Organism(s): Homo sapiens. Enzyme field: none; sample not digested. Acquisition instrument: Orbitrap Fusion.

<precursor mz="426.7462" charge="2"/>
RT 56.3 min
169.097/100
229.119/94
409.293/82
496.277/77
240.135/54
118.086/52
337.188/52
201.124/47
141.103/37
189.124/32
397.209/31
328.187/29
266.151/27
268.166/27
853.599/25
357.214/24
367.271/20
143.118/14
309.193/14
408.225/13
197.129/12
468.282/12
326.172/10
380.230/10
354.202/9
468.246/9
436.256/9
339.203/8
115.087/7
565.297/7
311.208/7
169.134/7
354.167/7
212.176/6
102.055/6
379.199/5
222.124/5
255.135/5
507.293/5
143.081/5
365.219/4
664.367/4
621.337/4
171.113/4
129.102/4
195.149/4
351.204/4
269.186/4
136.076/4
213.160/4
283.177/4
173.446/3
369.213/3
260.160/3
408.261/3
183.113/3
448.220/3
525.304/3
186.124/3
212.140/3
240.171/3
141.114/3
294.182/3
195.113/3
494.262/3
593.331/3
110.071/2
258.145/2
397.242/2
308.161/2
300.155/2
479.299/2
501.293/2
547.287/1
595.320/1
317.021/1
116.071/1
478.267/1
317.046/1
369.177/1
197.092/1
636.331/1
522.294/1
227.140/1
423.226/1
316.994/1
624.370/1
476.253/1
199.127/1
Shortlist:
1. VEVPAPAAV, 99%
Calculated monoisotopic mass: 851.4753 Da
Intensity explained: 55%
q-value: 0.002
Protein's organism: Homo sapiens
Measured neutral mass: 851.478 Da
Residues whose order the peaks leave open: V1-E2, P4-A5
Peak identities:
- y1, 118.086
- y2, 189.124
- y3, 260.160
- y4, 357.214
- y6, 525.304
- y7, 624.370
- b2, 229.119
- b3, 328.187
- b5, 496.277
- b6, 593.331
- b7, 664.367
- y2-H2O, 171.113
- y4-H2O, 339.203
- b5-H2O, 478.267
- a2, 201.124
- a5, 468.282
- int APA, 240.135
- int PAP, 266.151
- int VPA, 268.166
- int EVP-H2O, 308.161
- int EVP, 326.172
- int PAPA, 337.188
- int VPAP, 365.219
- int EVPA, 397.209
- int PAPAA, 408.225
- Imm-E, 102.055